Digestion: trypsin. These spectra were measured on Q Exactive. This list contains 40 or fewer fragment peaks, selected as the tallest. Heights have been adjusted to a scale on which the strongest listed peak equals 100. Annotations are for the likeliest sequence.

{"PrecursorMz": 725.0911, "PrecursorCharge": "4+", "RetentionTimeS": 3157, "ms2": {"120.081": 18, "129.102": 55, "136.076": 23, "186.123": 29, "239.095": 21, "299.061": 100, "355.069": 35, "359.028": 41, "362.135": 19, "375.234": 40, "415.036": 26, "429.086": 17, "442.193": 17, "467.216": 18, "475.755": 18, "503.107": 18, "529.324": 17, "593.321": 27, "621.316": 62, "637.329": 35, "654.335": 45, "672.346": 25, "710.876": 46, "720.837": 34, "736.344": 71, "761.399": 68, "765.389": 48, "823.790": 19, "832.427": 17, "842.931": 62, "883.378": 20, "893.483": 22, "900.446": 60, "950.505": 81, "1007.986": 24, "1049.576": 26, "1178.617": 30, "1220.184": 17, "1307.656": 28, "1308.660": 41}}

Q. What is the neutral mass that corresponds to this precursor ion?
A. 2896.335 Da. Working: subtract the proton mass 1.00728 from the m/z, then multiply by 4.

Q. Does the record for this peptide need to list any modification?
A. Yes, report oxidation on M1 and oxidation on M7.

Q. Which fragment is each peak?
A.
* 375.234 = y3 +VTR
* 637.329 = y5 +FD
* 765.389 = y6 +Q
* 893.483 = y7 +K
* 950.505 = y8 +G
* 475.755 = y8++
* 1049.576 = y9 +V
* 1178.617 = y10 +E
* 1307.656 = y11 +E
* 654.335 = y11++
* 710.876 = y12++ +L
* 761.399 = y13++ +T
* 842.931 = y14++ +Y
* 900.446 = y15++ +D
* 1007.986 = y17++ +NT
* 621.316 = b5
* 736.344 = b6 +D
* 883.378 = b7 +M(ox)
* 442.193 = b7++
* 672.346 = b6-CH4SO
* 593.321 = a5
* 720.837 = p-NH3++++
* 186.123 = internal GK
* 120.081 = F immonium
* 136.076 = Y immonium
* 1308.660 = y11 isotope

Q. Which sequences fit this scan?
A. {"M(ox)RFGIDM(ox)NTDYTLEEVGKQFDVTR": "very high, 99%"}